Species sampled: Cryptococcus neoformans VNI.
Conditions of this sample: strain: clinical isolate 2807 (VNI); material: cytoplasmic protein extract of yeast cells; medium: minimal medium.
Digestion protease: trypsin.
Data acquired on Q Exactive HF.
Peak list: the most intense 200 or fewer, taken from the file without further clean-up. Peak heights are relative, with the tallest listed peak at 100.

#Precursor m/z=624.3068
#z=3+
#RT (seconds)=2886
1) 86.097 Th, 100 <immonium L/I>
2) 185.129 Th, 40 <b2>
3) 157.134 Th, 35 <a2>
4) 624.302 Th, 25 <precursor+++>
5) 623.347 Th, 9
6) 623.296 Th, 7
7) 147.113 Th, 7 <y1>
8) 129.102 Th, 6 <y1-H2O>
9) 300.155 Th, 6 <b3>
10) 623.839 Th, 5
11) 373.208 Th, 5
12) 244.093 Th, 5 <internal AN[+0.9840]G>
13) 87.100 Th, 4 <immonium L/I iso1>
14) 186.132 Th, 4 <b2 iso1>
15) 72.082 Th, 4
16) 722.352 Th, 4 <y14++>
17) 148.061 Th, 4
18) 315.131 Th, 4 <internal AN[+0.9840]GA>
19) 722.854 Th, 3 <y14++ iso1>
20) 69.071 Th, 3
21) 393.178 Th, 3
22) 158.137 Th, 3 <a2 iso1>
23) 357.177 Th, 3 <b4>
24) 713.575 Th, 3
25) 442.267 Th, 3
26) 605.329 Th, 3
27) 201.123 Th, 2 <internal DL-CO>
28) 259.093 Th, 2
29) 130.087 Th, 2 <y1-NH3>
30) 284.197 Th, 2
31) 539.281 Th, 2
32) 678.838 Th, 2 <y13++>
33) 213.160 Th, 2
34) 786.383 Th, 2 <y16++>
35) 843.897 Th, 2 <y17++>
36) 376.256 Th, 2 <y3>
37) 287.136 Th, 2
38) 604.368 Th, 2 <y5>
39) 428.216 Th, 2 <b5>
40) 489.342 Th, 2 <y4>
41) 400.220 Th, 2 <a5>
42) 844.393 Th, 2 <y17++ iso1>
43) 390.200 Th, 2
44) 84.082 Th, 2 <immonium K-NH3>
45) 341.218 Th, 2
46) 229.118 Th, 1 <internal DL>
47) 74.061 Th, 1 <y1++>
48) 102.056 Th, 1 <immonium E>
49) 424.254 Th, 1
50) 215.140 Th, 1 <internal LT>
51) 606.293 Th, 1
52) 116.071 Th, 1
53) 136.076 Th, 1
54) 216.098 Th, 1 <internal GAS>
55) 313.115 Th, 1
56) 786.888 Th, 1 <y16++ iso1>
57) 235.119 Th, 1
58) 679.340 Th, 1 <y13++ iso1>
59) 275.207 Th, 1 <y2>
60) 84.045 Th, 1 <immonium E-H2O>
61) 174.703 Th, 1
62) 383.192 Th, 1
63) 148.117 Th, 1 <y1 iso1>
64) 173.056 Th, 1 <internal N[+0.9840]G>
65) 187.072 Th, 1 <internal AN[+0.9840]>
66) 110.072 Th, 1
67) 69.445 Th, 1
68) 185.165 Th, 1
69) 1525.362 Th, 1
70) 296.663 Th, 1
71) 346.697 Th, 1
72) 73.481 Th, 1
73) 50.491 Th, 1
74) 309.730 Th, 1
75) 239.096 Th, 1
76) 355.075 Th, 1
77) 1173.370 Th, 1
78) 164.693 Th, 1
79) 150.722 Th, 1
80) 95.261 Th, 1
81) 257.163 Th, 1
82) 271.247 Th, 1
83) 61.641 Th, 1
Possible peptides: {"IAN[+0.9840]GASGSSGSTEFDLTKK": "high"}
Mods: deamidation on N3
Elemental formula: C78H127N21O32
Bond coverage: 10 of 18
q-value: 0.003
Species: Cryptococcus neoformans
Precursor neutral mass: 1869.899 Da
Residues whose order the peaks leave open: I1-A2, G7-F14